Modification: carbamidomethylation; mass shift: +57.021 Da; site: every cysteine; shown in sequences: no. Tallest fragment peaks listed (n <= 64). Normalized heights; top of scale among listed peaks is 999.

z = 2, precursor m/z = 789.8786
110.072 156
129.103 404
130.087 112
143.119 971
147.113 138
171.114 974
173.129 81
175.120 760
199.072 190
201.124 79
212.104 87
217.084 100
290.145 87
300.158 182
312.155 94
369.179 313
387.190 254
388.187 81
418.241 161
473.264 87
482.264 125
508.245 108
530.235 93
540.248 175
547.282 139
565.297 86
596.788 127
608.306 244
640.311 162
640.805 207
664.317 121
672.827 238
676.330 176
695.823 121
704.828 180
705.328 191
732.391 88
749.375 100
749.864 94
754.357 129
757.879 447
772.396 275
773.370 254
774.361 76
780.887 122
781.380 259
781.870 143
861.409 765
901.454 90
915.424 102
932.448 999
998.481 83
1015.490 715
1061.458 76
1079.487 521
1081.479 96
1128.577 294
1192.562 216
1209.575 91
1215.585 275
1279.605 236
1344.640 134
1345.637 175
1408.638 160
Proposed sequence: AVESLM(ox)AANEEKDR (0.99)
Monoisotopic mass: 1577.7355 Da
Error: +4.5 ppm
Intensity explained: 78%
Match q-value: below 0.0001
Protein match: Liprin-beta-1 (PPFIBP1, Q86W92)
Location: 311-324
Stretches of unproven order: A8-N9
Fragment annotation:
110.072 156 unassigned
129.103 404 unassigned
130.087 112 unassigned
143.119 971 a2
147.113 138 unassigned
171.114 974 b2
173.129 81 int SL-CO
175.120 760 y1
199.072 190 int ES-H2O
201.124 79 int SL
212.104 87 unassigned
217.084 100 int ES
290.145 87 y2
300.158 182 b3
312.155 94 unassigned
369.179 313 b4-H2O
387.190 254 b4
388.187 81 unassigned
418.241 161 y3
473.264 87 unassigned
482.264 125 b5-H2O
508.245 108 y9-CH4SO++
530.235 93 unassigned
540.248 175 y9++
547.282 139 y4
565.297 86 unassigned
596.788 127 y10++
608.306 244 y11-CH4SO++
640.311 162 y11++
640.805 207 unassigned
664.317 121 unassigned
672.827 238 y12-CH4SO++
676.330 176 y5
695.823 121 y12-H2O++
704.828 180 y12++
705.328 191 y12++ isotope
732.391 88 unassigned
749.375 100 unassigned
749.864 94 unassigned
754.357 129 y13++
757.879 447 precursor-CH4SO++
772.396 275 unassigned
773.370 254 unassigned
774.361 76 unassigned
780.887 122 precursor-H2O++
781.380 259 precursor-NH3++
781.870 143 unassigned
861.409 765 y7
901.454 90 unassigned
915.424 102 y8-NH3
932.448 999 y8
998.481 83 unassigned
1015.490 715 y9-CH4SO
1061.458 76 y9-H2O
1079.487 521 y9
1081.479 96 unassigned
1128.577 294 y10-CH4SO
1192.562 216 y10
1209.575 91 unassigned
1215.585 275 unassigned
1279.605 236 y11
1344.640 134 y12-CH4SO
1345.637 175 y12-CH4SO isotope
1408.638 160 y12

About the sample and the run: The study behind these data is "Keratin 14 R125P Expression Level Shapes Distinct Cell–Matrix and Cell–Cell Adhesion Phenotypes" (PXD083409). The sample derives from Homo sapiens. The study asks how the expression level of the dominant keratin 14 R125P mutation, which causes epidermolysis bullosa simplex, reshapes the adhesome and matrisome. Integrin adhesion complexes were isolated from isogenic human keratinocyte lines expressing defined ratios of wild-type and mutant K14 and quantified by label-free spectral-count proteomics. Sample details: material: integrin adhesion complexes from keratinocytes; time: 72 h culture; extract: DTBP-crosslinked integrin adhesion complex isolation, in-gel trypsin digestion. enzyme=trypsin. Mass spectrometer: Q Exactive HF.